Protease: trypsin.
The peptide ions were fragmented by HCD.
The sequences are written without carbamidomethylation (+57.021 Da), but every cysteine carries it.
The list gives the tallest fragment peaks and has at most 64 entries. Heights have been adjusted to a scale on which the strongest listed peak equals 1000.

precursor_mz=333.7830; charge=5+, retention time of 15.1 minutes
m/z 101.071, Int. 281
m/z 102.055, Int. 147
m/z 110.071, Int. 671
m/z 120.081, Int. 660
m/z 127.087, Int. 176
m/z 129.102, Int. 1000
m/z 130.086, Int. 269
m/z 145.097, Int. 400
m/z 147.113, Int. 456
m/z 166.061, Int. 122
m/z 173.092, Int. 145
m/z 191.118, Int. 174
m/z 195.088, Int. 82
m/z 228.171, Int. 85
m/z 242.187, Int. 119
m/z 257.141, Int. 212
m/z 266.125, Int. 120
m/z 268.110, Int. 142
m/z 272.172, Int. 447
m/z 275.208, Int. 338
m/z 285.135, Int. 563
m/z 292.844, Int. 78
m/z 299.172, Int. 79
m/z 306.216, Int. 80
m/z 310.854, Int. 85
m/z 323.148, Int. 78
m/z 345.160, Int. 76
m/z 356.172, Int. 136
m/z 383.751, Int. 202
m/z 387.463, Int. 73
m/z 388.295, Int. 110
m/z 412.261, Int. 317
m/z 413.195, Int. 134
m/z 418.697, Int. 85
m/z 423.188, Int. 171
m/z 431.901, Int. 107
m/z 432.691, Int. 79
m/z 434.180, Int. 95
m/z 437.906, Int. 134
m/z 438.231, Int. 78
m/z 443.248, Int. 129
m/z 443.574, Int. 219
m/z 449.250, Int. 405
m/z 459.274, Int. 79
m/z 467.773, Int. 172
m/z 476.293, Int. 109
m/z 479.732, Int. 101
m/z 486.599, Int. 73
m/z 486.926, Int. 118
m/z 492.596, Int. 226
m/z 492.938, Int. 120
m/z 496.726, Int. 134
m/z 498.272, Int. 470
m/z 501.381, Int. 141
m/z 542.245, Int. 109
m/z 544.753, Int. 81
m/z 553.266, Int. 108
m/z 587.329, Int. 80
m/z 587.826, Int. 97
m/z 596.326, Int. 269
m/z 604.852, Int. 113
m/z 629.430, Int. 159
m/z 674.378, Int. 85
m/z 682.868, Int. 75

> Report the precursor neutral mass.
Neutral mass: 1663.879 Da; formula: (m/z − 1.00728) × 5.

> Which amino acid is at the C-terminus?
K, lysine.

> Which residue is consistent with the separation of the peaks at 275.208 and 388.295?
A difference of 113.087 is observed; it matches leucine or isoleucine (L/I), residue mass 113.084.

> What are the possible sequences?
TAFHQEQGHQLLKK
ID confidence: 99%

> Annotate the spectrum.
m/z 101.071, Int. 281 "imm Q"
m/z 102.055, Int. 147 "imm E"
m/z 110.071, Int. 671 "imm H"
m/z 120.081, Int. 660 "imm F"
m/z 127.087, Int. 176 "none"
m/z 129.102, Int. 1000 "y1-H2O"
m/z 130.086, Int. 269 "y1-NH3"
m/z 145.097, Int. 400 "a2"
m/z 147.113, Int. 456 "y1"
m/z 166.061, Int. 122 "none"
m/z 173.092, Int. 145 "b2"
m/z 191.118, Int. 174 "none"
m/z 195.088, Int. 82 "internal GH"
m/z 228.171, Int. 85 "none"
m/z 242.187, Int. 119 "internal LK"
m/z 257.141, Int. 212 "internal FH-CO"
m/z 266.125, Int. 120 "internal HQ"
m/z 268.110, Int. 142 "none"
m/z 272.172, Int. 447 "none"
m/z 275.208, Int. 338 "y2"
m/z 285.135, Int. 563 "internal FH"
m/z 292.844, Int. 78 "none"
m/z 299.172, Int. 79 "none"
m/z 306.216, Int. 80 "none"
m/z 310.854, Int. 85 "none"
m/z 323.148, Int. 78 "internal QGH"
m/z 345.160, Int. 76 "none"
m/z 356.172, Int. 136 "internal AFH"
m/z 383.751, Int. 202 "y6²⁺"
m/z 387.463, Int. 73 "none"
m/z 388.295, Int. 110 "y3"
m/z 412.261, Int. 317 "y7²⁺"
m/z 413.195, Int. 134 "internal FHQ"
m/z 418.697, Int. 85 "none"
m/z 423.188, Int. 171 "none"
m/z 431.901, Int. 107 "none"
m/z 432.691, Int. 79 "none"
m/z 434.180, Int. 95 "none"
m/z 437.906, Int. 134 "none"
m/z 438.231, Int. 78 "none"
m/z 443.248, Int. 129 "none"
m/z 443.574, Int. 219 "none"
m/z 449.250, Int. 405 "y11³⁺"
m/z 459.274, Int. 79 "none"
m/z 467.773, Int. 172 "y8-NH3²⁺"
m/z 476.293, Int. 109 "y8²⁺"
m/z 479.732, Int. 101 "none"
m/z 486.599, Int. 73 "none"
m/z 486.926, Int. 118 "none"
m/z 492.596, Int. 226 "none"
m/z 492.938, Int. 120 "none"
m/z 496.726, Int. 134 "none"
m/z 498.272, Int. 470 "y12³⁺"
m/z 501.381, Int. 141 "y4"
m/z 542.245, Int. 109 "none"
m/z 544.753, Int. 81 "none"
m/z 553.266, Int. 108 "none"
m/z 587.329, Int. 80 "none"
m/z 587.826, Int. 97 "none"
m/z 596.326, Int. 269 "y10-NH3²⁺"
m/z 604.852, Int. 113 "none"
m/z 629.430, Int. 159 "y5"
m/z 674.378, Int. 85 "none"
m/z 682.868, Int. 75 "none"

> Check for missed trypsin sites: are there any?
Missed sites: 1, after K13.